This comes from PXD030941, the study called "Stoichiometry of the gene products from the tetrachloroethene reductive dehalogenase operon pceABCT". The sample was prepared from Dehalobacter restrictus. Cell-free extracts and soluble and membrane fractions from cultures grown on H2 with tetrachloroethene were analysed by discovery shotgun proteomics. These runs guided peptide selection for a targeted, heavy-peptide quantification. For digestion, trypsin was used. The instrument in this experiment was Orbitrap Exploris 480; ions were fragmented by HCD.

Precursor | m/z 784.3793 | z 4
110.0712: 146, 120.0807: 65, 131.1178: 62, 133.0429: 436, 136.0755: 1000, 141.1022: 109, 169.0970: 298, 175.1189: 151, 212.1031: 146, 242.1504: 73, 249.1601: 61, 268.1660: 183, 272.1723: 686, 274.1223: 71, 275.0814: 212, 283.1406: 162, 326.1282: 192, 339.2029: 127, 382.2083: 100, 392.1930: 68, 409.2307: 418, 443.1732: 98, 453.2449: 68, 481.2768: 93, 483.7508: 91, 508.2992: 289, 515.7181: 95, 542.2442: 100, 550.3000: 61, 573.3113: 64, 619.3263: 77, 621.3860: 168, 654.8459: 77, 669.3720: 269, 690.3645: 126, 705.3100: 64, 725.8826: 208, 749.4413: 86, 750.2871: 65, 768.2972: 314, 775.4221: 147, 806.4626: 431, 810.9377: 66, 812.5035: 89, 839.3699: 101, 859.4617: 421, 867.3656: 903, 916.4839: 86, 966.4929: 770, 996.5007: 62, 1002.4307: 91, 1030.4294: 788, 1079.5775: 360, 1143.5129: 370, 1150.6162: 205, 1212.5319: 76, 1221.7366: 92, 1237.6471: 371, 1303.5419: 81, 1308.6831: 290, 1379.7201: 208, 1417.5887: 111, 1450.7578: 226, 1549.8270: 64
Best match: MGHPESEVYLC[Carbamidomethyl]NPAVAAASAIC[Carbamidomethyl]GQIVHPR
Probability: 99%
Explained intensity: 93%
Bond coverage: 23 of 28
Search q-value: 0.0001
Source protein: 3-isopropylmalate dehydratase large subunit (leuC, A0A857DJJ4)
Matched peaks:
110.0712: 146 = immonium H, 120.0807: 65 = ?, 131.1178: 62 = ?, 133.0429: 436 = immonium C(cam), 136.0755: 1000 = immonium Y, 141.1022: 109 = internal PA-CO, 169.0970: 298 = internal PA, 175.1189: 151 = y1, 212.1031: 146 = internal NP, 242.1504: 73 = internal QI, 249.1601: 61 = ?, 268.1660: 183 = internal PAV, 272.1723: 686 = y2, 274.1223: 71 = internal LC[Carbamidomethyl], 275.0814: 212 = internal C[Carbamidomethyl]N, 283.1406: 162 = internal NPA, 326.1282: 192 = b3, 339.2029: 127 = internal PAVA, 382.2083: 100 = internal NPAV, 392.1930: 68 = ?, 409.2307: 418 = y3, 443.1732: 98 = internal C[Carbamidomethyl]NPA, 453.2449: 68 = ?, 481.2768: 93 = internal PAVAAA, 483.7508: 91 = y8++, 508.2992: 289 = y4, 515.7181: 95 = b9++, 542.2442: 100 = internal PESEV, 550.3000: 61 = ?, 573.3113: 64 = y17+++, 619.3263: 77 = y11++, 621.3860: 168 = y5, 654.8459: 77 = y12++, 669.3720: 269 = ?, 690.3645: 126 = y13++, 705.3100: 64 = internal PESEVY, 725.8826: 208 = y14++, 749.4413: 86 = y6, 750.2871: 65 = b7-H2O, 768.2972: 314 = b7, 775.4221: 147 = y15++, 806.4626: 431 = y7, 810.9377: 66 = y16++, 812.5035: 89 = ?, 839.3699: 101 = a8, 859.4617: 421 = y17++, 867.3656: 903 = b8, 916.4839: 86 = y18++, 966.4929: 770 = y8, 996.5007: 62 = y19++, 1002.4307: 91 = a9, 1030.4294: 788 = b9, 1079.5775: 360 = y9, 1143.5129: 370 = b10, 1150.6162: 205 = y10, 1212.5319: 76 = ?, 1221.7366: 92 = ?, 1237.6471: 371 = y11, 1303.5419: 81 = b11, 1308.6831: 290 = y12, 1379.7201: 208 = y13, 1417.5887: 111 = b12, 1450.7578: 226 = y14, 1549.8270: 64 = y15